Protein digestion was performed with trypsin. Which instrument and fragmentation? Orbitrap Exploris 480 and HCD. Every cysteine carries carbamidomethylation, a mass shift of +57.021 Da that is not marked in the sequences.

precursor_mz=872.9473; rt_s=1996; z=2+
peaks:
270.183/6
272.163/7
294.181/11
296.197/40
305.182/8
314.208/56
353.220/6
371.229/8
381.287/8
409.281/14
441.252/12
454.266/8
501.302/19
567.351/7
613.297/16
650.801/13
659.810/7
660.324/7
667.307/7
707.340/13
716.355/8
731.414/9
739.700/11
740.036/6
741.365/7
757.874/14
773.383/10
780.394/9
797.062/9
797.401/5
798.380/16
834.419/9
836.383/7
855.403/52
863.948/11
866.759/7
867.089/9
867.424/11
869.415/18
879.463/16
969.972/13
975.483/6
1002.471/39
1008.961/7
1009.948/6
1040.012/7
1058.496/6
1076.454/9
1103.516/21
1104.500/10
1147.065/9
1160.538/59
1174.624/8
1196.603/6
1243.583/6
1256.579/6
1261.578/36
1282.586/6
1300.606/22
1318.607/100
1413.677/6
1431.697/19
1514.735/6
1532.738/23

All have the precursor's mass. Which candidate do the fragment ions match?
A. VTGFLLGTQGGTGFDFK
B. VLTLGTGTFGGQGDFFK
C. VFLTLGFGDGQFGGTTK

Pick B, VLTLGTGTFGGQGDFFK.

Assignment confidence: 99%
What each peak is: {"1318.61": "y13", "1160.54": "y11", "314.21": "b3", "855.40": "y8", "296.20": "b3-H2O", "1002.47": "y9", "1261.58": "y12", "1532.74": "y15", "1300.61": "y13-H2O", "1103.52": "y10", "1431.70": "y14", "613.30": "y5", "798.38": "y7", "757.87": "y15-H2O 2+", "409.28": "b4-H2O", "650.80": "y13-H2O 2+", "707.34": "y14-H2O 2+", "441.25": "y3", "863.95": "parent-H2O 2+", "294.18": "y2", "716.36": "y14 2+", "659.81": "y13 2+", "741.37": "y6", "567.35": "b6-H2O", "272.16": "int(TLG)", "1514.74": "y15-H2O", "1243.58": "y12-H2O", "1413.68": "y14-H2O"}